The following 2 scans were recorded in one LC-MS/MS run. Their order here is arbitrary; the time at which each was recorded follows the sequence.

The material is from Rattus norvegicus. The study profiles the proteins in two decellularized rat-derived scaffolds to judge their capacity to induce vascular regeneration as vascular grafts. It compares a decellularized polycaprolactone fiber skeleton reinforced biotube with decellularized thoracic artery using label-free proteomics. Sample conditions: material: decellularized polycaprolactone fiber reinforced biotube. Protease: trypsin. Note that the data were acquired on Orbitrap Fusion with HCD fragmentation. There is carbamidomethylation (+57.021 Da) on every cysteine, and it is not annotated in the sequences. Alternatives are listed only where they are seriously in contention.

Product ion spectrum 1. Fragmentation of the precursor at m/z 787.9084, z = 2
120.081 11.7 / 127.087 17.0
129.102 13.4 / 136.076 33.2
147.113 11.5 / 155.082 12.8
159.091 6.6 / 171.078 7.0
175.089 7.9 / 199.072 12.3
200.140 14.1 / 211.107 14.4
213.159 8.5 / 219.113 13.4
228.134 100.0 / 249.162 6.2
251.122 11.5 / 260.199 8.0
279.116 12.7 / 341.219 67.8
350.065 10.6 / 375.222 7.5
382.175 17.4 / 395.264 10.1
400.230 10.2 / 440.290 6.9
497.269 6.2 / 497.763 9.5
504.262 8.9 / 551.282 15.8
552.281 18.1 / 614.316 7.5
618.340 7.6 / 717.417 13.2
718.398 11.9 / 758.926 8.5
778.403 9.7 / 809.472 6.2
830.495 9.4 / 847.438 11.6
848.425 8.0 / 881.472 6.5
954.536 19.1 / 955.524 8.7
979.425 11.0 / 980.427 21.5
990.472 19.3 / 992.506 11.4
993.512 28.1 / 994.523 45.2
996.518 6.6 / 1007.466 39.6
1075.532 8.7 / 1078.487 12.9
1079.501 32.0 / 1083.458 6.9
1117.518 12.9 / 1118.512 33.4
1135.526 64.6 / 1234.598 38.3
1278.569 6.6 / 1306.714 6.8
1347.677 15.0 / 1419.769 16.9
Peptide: LNLVQCETLEDLK, confident, 99%
Matched peaks: 228.134 b2+; 341.219 b3+; 1135.526 y9+; 1007.466 y8+; 1234.598 y10+; 1118.512 y9-NH3+; 1347.677 y11+; 211.107 b2-NH3+; 200.140 a2+; 129.102 y1-H2O+; 1117.518 y9-H2O+; 718.398 y6+; 847.438 y7+; 147.113 y1+; 504.262 y4+; 213.159 int(LV); 260.199 y2+; 375.222 y3+; 440.290 b4+
Elution time: 67.5 minutes

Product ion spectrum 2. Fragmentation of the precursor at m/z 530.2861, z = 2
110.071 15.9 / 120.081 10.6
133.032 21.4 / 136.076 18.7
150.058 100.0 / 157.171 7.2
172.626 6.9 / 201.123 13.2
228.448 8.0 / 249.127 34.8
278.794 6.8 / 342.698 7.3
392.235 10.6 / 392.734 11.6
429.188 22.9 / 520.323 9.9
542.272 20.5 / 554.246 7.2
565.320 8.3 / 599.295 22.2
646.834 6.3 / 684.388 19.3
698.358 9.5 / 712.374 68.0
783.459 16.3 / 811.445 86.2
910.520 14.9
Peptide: YQHIGLVVM, confident, 99%
Matched peaks: 150.058 y1+; 811.445 b7+; 712.374 b6+; 249.127 y2+; 429.188 b3+; 599.295 b5+; 542.272 b4+; 136.076 imm(Y); 110.071 imm(H); 910.520 b8+
Elution time: 64.9 minutes